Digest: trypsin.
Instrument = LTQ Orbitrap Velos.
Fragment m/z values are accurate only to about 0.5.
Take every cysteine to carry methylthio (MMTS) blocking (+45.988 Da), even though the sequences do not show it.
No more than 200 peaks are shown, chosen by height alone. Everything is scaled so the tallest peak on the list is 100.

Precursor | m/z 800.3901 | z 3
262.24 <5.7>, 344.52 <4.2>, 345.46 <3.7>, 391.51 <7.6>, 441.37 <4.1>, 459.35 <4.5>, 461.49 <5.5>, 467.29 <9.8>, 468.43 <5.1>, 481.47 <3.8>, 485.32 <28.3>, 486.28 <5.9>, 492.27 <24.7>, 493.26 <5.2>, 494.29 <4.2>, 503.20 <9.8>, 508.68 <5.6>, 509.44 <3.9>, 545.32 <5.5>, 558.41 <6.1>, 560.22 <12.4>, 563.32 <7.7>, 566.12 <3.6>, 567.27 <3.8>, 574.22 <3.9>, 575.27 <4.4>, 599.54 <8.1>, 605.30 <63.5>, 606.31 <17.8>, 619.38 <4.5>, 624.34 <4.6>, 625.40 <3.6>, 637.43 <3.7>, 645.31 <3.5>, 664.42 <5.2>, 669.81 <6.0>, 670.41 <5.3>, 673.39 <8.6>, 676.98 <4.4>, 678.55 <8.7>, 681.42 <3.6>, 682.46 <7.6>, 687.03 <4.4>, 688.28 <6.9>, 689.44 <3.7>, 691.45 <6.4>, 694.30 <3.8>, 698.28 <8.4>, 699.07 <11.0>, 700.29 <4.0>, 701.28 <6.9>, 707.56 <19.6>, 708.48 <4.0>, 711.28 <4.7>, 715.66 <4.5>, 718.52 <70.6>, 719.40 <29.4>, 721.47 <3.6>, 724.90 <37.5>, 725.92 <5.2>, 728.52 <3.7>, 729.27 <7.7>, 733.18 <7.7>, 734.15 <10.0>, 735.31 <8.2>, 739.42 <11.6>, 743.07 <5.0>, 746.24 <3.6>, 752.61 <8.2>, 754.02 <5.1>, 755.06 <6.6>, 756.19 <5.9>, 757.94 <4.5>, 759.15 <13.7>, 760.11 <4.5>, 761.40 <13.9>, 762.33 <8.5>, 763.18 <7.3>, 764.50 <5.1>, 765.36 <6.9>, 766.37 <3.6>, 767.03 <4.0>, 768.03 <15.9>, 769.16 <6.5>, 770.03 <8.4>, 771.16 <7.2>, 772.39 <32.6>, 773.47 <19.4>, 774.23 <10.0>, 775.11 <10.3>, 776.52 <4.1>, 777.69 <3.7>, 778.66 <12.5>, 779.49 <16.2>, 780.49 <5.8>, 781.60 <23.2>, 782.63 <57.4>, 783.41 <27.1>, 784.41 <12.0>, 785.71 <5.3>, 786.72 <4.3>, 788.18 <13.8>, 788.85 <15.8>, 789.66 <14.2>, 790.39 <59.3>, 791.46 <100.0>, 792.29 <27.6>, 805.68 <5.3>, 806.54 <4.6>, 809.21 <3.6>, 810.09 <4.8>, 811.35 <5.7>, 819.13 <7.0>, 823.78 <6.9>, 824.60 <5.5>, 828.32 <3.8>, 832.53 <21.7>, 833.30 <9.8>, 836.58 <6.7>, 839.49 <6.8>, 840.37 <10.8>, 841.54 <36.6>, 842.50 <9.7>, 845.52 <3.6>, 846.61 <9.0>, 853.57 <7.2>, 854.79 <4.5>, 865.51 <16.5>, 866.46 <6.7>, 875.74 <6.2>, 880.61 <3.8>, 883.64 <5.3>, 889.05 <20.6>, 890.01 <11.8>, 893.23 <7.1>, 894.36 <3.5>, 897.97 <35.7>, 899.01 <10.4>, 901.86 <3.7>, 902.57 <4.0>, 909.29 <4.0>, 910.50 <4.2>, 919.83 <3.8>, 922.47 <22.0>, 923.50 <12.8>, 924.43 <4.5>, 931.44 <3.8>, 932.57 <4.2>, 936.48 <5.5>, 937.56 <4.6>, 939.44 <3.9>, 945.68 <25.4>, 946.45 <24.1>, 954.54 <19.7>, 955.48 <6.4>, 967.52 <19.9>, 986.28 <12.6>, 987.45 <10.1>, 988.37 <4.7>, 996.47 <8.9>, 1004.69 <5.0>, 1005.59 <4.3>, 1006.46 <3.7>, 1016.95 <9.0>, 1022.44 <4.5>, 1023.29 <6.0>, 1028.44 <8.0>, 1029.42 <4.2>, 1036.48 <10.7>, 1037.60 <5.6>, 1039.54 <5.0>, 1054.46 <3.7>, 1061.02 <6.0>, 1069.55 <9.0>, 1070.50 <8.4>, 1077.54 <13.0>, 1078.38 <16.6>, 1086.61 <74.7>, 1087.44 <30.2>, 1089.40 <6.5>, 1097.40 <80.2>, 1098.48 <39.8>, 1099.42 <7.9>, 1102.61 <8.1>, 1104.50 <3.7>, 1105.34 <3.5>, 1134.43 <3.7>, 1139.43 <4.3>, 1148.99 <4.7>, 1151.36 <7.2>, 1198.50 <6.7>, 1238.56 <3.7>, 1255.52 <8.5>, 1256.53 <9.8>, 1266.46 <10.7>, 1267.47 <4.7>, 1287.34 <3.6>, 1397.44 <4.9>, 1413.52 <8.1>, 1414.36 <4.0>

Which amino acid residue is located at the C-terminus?
Residue: arginine (R).

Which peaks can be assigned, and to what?
492.27 → y4
493.26 → y4 13C
605.30 → y5
606.31 → y5 13C
673.39 → b12-H2O++ or b6-H2O
707.56 → y12++
718.52 → y6
719.40 → y6 13C
724.90 → y19+++
739.42 → b13++
768.03 → b14++
772.39 → b7-H2O
773.47 → b7-H2O 13C
790.39 → b7
832.53 → b15-H2O++
841.54 → b15++
865.51 → y7
866.46 → y7 13C
889.05 → b16-H2O++
897.97 → b16++
922.47 → y8
923.50 → y8 13C
954.54 → b17++
1036.48 → y9
1037.60 → y9 13C
1069.55 → b19++
1086.61 → y19++
1413.52 → y12
1414.36 → y12 13C

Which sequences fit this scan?
LNPQHTVPVM[+15.9949]DDNGFILTESR [99%]

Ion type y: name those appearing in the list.
y4, y5, y6, y7, y8, y9, y12 and y19.

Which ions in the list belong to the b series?
b7, b13, b14, b15, b16, b17 and b19.

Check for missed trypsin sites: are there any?
Missed cleavages: none.

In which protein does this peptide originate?
Glutathione S-transferase D7 (A0A6C0M9R9), residues 48 to 68; it is shared, with other genes numbering 4.